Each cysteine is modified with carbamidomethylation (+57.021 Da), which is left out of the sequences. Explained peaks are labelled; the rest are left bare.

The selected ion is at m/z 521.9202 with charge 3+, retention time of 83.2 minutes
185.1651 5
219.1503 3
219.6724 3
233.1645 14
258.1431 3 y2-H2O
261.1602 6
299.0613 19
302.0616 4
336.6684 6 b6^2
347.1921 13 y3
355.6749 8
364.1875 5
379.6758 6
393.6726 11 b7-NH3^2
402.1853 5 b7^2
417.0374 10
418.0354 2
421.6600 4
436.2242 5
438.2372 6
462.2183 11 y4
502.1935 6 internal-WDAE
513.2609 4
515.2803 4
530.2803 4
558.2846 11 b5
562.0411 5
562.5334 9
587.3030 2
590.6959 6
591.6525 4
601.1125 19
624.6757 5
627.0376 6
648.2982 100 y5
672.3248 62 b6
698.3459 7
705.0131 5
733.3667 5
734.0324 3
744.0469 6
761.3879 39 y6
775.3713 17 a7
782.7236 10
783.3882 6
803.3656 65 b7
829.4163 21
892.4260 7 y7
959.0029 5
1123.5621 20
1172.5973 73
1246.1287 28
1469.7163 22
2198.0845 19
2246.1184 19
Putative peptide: CRIGANMIWDAEK (99%)
Chemical formula: C66H106N20O20S2
Calculated mass: 1562.7334 Da
Error: +3.5 ppm
Matched intensity: 46%
Bond coverage: 6 of 12
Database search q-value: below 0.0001
Order taken from the database: C1-A5, A11-K13

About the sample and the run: This one is from Salmonella enterica subsp. enterica serovar Typhimurium str. 14028S. Experimental condition: strain: 14028s (NCTC 12023); genotype: wild type; material: whole cell lysate; treatment: growth temperature 20 °C; medium: LB medium. Proteolysis was carried out with trypsin. Which instrument? Q Exactive.